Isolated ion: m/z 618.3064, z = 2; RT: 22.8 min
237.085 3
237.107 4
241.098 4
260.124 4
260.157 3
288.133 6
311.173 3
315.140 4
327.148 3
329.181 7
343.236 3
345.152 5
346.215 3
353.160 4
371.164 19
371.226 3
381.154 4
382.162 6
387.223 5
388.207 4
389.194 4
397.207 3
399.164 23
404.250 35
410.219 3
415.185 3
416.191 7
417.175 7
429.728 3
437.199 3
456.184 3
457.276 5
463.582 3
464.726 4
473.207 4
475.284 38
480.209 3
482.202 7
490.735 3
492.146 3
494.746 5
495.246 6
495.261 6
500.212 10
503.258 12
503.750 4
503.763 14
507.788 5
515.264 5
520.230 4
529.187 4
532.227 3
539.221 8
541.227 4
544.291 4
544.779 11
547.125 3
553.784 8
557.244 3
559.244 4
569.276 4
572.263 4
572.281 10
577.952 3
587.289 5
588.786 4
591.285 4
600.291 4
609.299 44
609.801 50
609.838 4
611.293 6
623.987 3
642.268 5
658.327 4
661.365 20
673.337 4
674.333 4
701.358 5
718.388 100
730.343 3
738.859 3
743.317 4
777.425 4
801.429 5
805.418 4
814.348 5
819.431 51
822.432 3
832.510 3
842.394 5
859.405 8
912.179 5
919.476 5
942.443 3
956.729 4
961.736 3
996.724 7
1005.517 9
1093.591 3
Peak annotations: 404.250 y3+; 475.284 y4+; 661.365 y5+; 718.388 y6+; 819.431 y7+; 410.219 y7++; 1005.517 y8+; 503.258 y8++; 553.784 y9++; 417.175 b3+; 387.223 y3-NH3+; 457.276 y4-H2O+; 701.358 y6-NH3+; 801.429 y7-H2O+; 494.746 y8-NH3++; 544.779 y9-H2O++; 399.164 b3-H2O+; 500.212 b4-H2O+; 743.317 b6-H2O+; 814.348 b7-H2O+; 942.443 b8-H2O+; 609.299 precursor-H2O++; 609.801 precursor-NH3++; 288.133 internal TW; 311.173 internal AKE-H2O; 329.181 internal AKE; 345.152 internal WTG; 416.191 internal TGWA; 495.246 y8-NH3++ 13C; 503.763 y8++ 13C
Leading candidate: ETWTGWAKEK
Confidence in the match: very strong
Cleavages seen: 7 of 9
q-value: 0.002
Observed mass: 1234.598 Da
Cleavage: one end was not made by the enzyme
Stretches of unproven order: K8-K10

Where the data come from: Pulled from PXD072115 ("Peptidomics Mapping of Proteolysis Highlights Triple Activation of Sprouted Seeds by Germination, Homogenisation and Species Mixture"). Acquired on timsTOF Pro.